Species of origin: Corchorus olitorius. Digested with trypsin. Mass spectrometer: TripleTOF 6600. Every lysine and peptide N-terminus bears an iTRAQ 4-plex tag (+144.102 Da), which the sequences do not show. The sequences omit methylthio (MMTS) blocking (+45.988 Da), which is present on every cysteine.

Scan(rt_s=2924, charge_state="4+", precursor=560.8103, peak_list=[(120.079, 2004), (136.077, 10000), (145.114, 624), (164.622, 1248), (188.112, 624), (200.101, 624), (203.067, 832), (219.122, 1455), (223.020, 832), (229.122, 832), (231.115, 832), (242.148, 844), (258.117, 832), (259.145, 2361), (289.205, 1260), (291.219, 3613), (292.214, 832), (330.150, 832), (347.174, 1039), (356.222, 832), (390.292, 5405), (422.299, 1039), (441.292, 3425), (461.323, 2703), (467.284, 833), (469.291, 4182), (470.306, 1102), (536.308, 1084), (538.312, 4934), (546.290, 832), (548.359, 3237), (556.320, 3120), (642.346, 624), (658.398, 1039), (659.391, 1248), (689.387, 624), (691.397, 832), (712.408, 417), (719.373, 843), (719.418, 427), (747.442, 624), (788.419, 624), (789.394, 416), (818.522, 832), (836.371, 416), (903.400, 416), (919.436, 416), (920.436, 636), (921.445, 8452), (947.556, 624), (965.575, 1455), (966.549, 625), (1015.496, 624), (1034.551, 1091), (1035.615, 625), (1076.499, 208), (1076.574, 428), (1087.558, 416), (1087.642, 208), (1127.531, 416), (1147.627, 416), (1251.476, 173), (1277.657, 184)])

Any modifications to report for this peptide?
No, there is none to report.

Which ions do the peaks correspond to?
120.079 immonium F | 136.077 immonium Y | 203.067 SD internal | 291.219 y1+ | 347.174 QFA internal | 461.323 y3+ | 469.291 b4+ | 538.312 b5-H2O+ | 548.359 y4+ | 556.320 b5+ | 658.398 y5-H2O+ | 659.391 y5-NH3+ | 691.397 a6+ | 719.373 b6+ | 747.442 y6+ | 788.419 b7-H2O+ | 921.445 b8+ | 947.556 y8-H2O+ | 1076.574 y9-NH3+ | 1147.627 b10+

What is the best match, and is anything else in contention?
GGPISYSDLIQFAAQSAVK
How sure: 0.99
Runners-up: none close

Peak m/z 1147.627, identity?
The peak at m/z 1147.627 is b10+: the first 10 residues (GGPISYSDLI), charge 1+.